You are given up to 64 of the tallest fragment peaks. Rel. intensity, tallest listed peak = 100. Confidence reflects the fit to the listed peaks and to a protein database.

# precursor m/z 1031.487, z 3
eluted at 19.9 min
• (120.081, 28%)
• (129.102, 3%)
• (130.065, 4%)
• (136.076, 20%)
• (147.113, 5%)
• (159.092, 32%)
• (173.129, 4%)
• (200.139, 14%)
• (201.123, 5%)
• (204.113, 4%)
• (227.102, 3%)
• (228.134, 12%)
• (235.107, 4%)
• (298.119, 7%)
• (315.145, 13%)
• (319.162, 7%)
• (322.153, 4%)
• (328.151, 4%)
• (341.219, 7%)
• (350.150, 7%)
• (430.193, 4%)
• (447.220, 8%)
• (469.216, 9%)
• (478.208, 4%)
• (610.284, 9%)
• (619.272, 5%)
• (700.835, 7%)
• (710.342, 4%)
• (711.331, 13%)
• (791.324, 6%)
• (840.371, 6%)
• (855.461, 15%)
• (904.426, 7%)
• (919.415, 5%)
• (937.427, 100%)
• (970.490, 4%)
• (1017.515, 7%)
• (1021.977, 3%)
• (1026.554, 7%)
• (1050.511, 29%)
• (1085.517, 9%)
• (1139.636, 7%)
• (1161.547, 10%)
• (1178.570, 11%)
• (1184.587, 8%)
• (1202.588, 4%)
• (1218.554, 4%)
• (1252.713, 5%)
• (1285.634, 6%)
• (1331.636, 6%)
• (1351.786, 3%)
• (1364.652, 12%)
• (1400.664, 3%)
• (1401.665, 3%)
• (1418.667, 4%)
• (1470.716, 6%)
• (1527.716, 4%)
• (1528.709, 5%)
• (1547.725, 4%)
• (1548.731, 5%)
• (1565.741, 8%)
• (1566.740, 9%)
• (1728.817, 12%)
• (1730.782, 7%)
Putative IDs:
1) LSFSNFAHLGQESFYWQLPETYQGDK [confident]
Mods: none | Elemental formula: C144H198N34O43 | Calculated mass: 3091.4352 Da | Intensity explained: 78% | Backbone bonds with an ion: 17 of 25 | Residues the ladder does not order: L1-S2, F3-H8, G10-Q11, G24-D25
Ion assignments: 147.11 y1 +K; 319.16 y3 +GD; 447.22 y4 +Q; 610.28 y5 +Y; 711.33 y6 +T; 840.37 y7 +E; 937.43 y8 +P; 469.22 y8++; 1050.51 y9 +L; 1178.57 y10 +Q; 1364.65 y11 +W; 1527.72 y12 +Y; 201.12 b2 +LS; 904.43 b8; 1017.52 b9 +L; 1202.59 b11 +GQ; 1331.64 b12 +E; 1418.67 b13 +S; 1565.74 b14 +F; 1728.82 b15 +Y; 1021.98 b17++ +WQ; 129.10 y1-H2O; 430.19 y4-NH3; 919.42 y8-H2O; 1161.55 y10-NH3; 1184.59 b11-H2O; 1400.66 b13-H2O; 700.84 b13-H2O++; 1547.73 b14-H2O; 173.13 a2; 227.10 internal-PE; 235.11 internal-SF; 315.15 internal-WQ; 322.15 internal-YW-CO; 328.15 internal-PET; 350.15 internal-YW; 478.21 internal-YWQ; 619.27 internal-PETYQ; 120.08 imm(F); 136.08 imm(Y); 159.09 imm(W); 1401.67 b13-H2O M+1; 1528.71 y12 M+1; 1548.73 b14-H2O M+1; 1566.74 b14 M+1
Looks chimeric with: NIILEEGKEILVGDVGQTVDDPYTTFVK/3 at m/z 1031.54, with 228.13 b2; 341.22 b3; 855.46 y7; 970.49 y8; 1026.55 b9; 1085.52 y9; 1139.64 b10; 1252.71 b11; 1285.63 y11; 1351.79 b12; 1470.72 y13

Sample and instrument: Sample conditions: strain: H9c2. Enzyme: trypsin. Fragmentation = HCD.